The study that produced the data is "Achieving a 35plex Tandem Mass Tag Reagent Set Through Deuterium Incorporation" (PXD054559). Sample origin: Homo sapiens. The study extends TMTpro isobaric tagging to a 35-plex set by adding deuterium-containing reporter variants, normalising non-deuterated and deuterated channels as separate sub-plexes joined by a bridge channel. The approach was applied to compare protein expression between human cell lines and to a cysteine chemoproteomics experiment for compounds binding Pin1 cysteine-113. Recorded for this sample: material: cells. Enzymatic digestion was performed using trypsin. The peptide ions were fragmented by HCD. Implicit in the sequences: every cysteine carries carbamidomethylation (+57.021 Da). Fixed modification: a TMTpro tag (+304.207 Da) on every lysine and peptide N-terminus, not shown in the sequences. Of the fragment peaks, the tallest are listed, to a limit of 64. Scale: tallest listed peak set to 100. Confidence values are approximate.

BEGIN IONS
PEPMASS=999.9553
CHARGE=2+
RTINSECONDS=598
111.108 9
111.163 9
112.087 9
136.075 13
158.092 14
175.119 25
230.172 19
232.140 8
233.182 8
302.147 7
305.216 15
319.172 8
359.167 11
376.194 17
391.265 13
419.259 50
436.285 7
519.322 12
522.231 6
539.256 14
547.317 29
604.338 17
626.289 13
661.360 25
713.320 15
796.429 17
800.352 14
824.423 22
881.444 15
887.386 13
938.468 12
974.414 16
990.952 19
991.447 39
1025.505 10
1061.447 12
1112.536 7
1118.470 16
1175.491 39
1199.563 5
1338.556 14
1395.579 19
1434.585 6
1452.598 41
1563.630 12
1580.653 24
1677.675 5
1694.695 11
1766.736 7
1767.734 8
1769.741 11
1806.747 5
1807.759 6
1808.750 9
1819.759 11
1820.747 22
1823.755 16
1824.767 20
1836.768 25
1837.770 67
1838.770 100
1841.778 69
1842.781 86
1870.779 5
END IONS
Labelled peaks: 175.119 -> y1 +R; 232.140 -> y2 +G; 319.172 -> y3 +S; 376.194 -> y4 +G; 539.256 -> y5 +Y; 626.289 -> y6 +S; 713.320 -> y7 +S; 800.352 -> y8 +S; 887.386 -> y9 +S; 974.414 -> y10 +S; 1061.447 -> y11 +S; 1118.470 -> y12 +G; 1175.491 -> y13 +G; 1338.556 -> y14 +Y; 1395.579 -> y15 +G; 1452.598 -> y16 +G; 1580.653 -> y17 +Q; 419.259 -> b1 +N; 547.317 -> b2 +Q; 604.338 -> b3 +G; 661.360 -> b4 +G; 824.423 -> b5 +Y; 881.444 -> b6 +G; 938.468 -> b7 +G; 1025.505 -> b8 +S; 1112.536 -> b9 +S; 1199.563 -> b10 +S; 158.092 -> y1-NH3; 302.147 -> y3-NH3; 359.167 -> y4-NH3; 522.231 -> y5-NH3; 1434.585 -> y16-H2O; 1563.630 -> y17-NH3; 1807.759 -> b17-NH3; 391.265 -> a1; 519.322 -> a2; 796.429 -> a5; 990.952 -> precursor-H2O²⁺; 991.447 -> precursor-NH3²⁺; 112.087 -> immonium R-NH3; 136.075 -> immonium Y; 305.216 -> whole tag; 1808.750 -> b17-NH3 13C
Proposed peptide: NQGGYGGSSSSSSYGSGR
Est. probability: 0.99
Modified residues: only the fixed ones; Formula: C74[13C]7H124N24[15N]2O33; Intensity explained: 58%; Bonds covered: 17 of 17; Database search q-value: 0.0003; Measured neutral mass: 1997.896 Da; Residues the ladder does not order: none